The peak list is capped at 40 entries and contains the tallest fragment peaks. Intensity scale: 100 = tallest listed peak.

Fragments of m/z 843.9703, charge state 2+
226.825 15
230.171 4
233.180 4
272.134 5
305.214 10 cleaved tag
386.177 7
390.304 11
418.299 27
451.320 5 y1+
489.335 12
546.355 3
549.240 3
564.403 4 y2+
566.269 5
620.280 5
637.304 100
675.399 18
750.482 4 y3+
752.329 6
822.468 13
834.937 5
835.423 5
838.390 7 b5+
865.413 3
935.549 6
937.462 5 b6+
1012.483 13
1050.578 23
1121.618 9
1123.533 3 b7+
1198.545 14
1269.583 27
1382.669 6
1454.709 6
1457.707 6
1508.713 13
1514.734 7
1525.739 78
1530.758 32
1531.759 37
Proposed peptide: [TMTpro]-TAMDDVWLK[TMTpro] 90%
PTMs: a TMTpro tag on the N-terminus and a TMTpro tag on K9; Formula: C64[13C]14H125N13[15N]4O21S; Monoisotopic mass: 1685.9308 Da; Precursor mass error: -2.8 ppm; Bond coverage: 4 of 8; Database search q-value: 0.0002; Precursor neutral mass: 1685.926 Da; Residues whose order the peaks leave open: T1-D5
Probable second peptide in the scan: [TMTpro]-LAGEFLDAYNNR (2+), giving b2+ = 489.335, b3+ = 546.355, y4+ = 566.269, y5+ = 637.304, b4+ = 675.399, y6+ = 752.329, b5+ = 822.468, y7+ = 865.413, b6+ = 935.549, y8+ = 1012.483, b7+ = 1050.578, b8+ = 1121.618, y10+ = 1198.545, y11+ = 1269.583

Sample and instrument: Digest: trypsin. Measured on Orbitrap Fusion Lumos.